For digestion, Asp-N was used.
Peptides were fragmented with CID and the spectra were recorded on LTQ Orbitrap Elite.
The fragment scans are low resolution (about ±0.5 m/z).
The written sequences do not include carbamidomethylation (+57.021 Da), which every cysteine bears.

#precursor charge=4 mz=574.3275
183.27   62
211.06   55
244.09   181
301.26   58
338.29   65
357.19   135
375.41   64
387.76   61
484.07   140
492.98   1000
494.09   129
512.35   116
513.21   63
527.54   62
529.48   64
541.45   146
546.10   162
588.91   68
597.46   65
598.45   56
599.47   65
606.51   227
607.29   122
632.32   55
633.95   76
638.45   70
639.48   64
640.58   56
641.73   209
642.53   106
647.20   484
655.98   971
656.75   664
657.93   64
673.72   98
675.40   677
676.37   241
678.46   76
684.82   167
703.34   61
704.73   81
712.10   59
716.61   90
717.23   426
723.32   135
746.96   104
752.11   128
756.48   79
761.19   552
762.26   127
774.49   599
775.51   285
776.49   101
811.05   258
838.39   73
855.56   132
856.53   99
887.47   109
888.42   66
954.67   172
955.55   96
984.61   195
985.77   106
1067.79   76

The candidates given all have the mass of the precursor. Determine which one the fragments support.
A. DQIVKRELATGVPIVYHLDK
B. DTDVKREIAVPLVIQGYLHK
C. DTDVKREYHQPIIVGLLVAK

DQIVKRELATGVPIVYHLDK (A). Per candidate, the matched b and y ions number 23 for A, 6 for B and 4 for C.

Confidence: 99%
Marked peaks: 375.41 [y3+] | 512.35 [y4+] | 675.40 [y5+] | 338.29 [y5++] | 774.49 [y6+] | 387.76 [y6++] | 887.47 [y7+] | 984.61 [y8+] | 492.98 [y8++] | 684.82 [y18+++] | 244.09 [b2+] | 357.19 [b3+] | 527.54 [b9++] | 606.51 [b11++] | 655.98 [b12++] | 761.19 [b14++] | 717.23 [b19+++] | 756.48 [y6-H2O+] | 597.46 [b11-H2O++] | 752.11 [b14-H2O++] | 954.67 [a8+] | 647.20 [y17+++ or b12-H2O++] | 704.73 [b13++ or y13-H2O++] | 676.37 [y5+ isotope] | 775.51 [y6+ isotope] | 888.42 [y7+ isotope] | 985.77 [y8+ isotope]